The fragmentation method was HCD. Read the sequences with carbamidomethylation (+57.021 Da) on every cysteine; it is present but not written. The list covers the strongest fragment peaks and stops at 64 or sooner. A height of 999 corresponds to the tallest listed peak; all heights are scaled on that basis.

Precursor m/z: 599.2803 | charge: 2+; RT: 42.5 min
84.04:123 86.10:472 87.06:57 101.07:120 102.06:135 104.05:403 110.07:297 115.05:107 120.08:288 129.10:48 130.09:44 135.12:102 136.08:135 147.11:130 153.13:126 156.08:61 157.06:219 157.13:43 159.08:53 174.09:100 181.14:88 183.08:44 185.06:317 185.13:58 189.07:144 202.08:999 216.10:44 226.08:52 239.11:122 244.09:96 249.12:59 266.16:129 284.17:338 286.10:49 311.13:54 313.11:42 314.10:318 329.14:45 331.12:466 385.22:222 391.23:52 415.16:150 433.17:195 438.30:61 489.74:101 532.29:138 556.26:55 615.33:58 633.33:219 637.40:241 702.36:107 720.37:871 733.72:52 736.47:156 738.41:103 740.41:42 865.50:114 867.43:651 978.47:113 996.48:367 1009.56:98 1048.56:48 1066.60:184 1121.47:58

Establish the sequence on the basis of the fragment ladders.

Precursor at m/z 599.2803 and 2+, hence neutral mass 1196.546 Da.

The y-ion series, read from the C-terminus, with a start of 19.018 (water plus a proton):
y1 147.11: +128.09 = K
y2 284.17: +137.06 = H
y3 385.22: +101.05 = T
y4 532.29: +147.07 = F
y5 633.33: +101.04 = T
y6 720.37: +87.04 = S
y7 867.43: +147.06 = F
y8 996.48: +129.05 = E
Taking the last y ion from MH+ leaves 201.07 = a mass that would fit N + S

b series, read from the N-terminus, starting from a proton (1.007):
b2 202.08: +201.07 = a mass that would fit N + S
b3 331.12: +129.04 = E

From these steps alone: <gap 201.07>EFSTFTHK.

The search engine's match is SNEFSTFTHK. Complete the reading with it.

201.07 Da is SN, whose residues add up to 201.075.
Its calculated mass is 1196.546 Da, and the precursor gives 1196.546.

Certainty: firm
Explained peaks: E-H2O immonium = 84.04, N immonium = 87.06, E immonium = 102.06, H immonium = 110.07, F immonium = 120.08, y1-H2O = 129.10, y1-NH3 = 130.09, y1 = 147.11, a2 = 174.09, b2-NH3 = 185.06, b2 = 202.08, internal NE-CO = 216.10, internal NE-H2O = 226.08, internal TH = 239.11, internal NE = 244.09, internal TF = 249.12, y2-H2O = 266.16, y2 = 284.17, b3-H2O = 313.11, b3-NH3 = 314.10, b3 = 331.12, y3 = 385.22, y8-H2O(2+) = 489.74, y4 = 532.29, y5-H2O = 615.33, y5 = 633.33, y6-H2O = 702.36, y6 = 720.37, y7 = 867.43, y8-H2O = 978.47, y8 = 996.48